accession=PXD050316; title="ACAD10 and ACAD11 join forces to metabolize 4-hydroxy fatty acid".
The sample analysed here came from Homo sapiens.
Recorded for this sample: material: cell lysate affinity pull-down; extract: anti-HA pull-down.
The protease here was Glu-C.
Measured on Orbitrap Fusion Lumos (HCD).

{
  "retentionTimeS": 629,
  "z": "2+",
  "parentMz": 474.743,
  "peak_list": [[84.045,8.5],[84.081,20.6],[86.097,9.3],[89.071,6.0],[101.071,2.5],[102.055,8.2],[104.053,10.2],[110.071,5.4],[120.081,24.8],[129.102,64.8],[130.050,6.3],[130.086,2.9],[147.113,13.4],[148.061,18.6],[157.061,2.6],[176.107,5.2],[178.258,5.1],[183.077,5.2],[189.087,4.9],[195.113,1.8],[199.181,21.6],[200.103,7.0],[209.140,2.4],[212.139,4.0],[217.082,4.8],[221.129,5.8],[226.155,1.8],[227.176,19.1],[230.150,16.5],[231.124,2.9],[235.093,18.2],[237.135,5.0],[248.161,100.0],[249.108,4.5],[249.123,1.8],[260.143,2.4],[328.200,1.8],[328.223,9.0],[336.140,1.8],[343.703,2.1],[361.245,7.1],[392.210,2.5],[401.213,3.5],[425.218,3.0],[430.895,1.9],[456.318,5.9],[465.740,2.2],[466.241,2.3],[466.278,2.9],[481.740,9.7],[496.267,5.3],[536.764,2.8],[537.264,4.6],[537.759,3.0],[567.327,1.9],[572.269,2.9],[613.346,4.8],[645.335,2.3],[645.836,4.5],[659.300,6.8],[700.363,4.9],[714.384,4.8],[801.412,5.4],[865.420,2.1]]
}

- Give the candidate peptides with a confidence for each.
  FTKHVTSE (confidence 0.99)

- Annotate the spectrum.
  imm. E-H2O 84.045
imm. K-NH3 84.081
imm. E 102.055
imm. H 110.071
imm. F 120.081
y1-H2O 130.050
y1 148.061
y2-H2O 217.082
a2 221.129
y2 235.093
b2 249.123
y3 336.140
b7-H2O^2 392.210
b7^2 401.213
HVTS internal 425.218
parent-H2O^2 465.740
parent-H2O^2+i 466.241
TKHV internal 466.278
b4-H2O 496.267
y5 572.269
b5 613.346
y6 700.363

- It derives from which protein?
  Desmoplakin (DSP, P15924), residues 183 to 190.

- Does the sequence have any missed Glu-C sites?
  Missed cleavages: none.

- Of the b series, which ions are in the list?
  b2, b5 and b7.